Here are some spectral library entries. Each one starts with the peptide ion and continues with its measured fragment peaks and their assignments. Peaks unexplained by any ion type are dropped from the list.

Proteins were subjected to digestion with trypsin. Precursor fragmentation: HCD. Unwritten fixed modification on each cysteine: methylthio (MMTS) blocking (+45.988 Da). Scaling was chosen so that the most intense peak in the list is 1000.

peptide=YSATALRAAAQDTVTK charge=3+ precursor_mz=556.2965
136.0754 1000 <immonium Y>
752.4080 611 <y15^2>
708.8920 419 <y14^2>
223.1071 280 <a2>
673.3741 203 <y13^2>
248.1598 197 <y2>
129.1018 165 <y1-18>
251.1017 126 <b2>
201.1229 104 <internal-TV>
233.0916 98 <b2-18>
147.1125 97 <y1>
173.1280 86 <internal-TV-28>
622.8510 73 <y12^2>
304.1285 61 <b3-18>
448.2756 58 <y4>
587.3317 48 <y11^2>
130.0859 46 <y1-17>
230.1489 42 <y2-18>
699.8881 37 <y14-18^2>
347.2278 32 <y3>
563.3037 25 <y5>
691.3540 23 <y6>
Estimated confidence: near certain

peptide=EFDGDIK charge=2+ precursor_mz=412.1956
547.2713 1000 <y5>
260.1965 623 <y2>
432.2445 444 <y4>
147.1126 436 <y1>
288.0822 351 <internal-DGD>
249.1230 320 <a2>
259.1073 255 <b2-18>
129.1021 190 <y1-18>
120.0805 174 <immonium F>
130.0861 168 <y1-17>
529.2609 121 <y5-18>
694.3405 108 <y6>
374.1341 94 <b3-18>
375.2229 61 <y3>
435.1499 57 <internal-FDGD>
347.6738 50 <y6^2>
242.1858 45 <y2-18>
263.1022 42 <internal-FD>
173.0557 41 <internal-DG>
401.1663 37 <internal-DGDI>
431.1559 33 <b4-18>
235.1068 22 <internal-FD-28>
414.2321 19 <y4-18>
546.1826 19 <b5-18>
530.2451 17 <y5-17>
277.1170 16 <b2>
Estimated confidence: near certain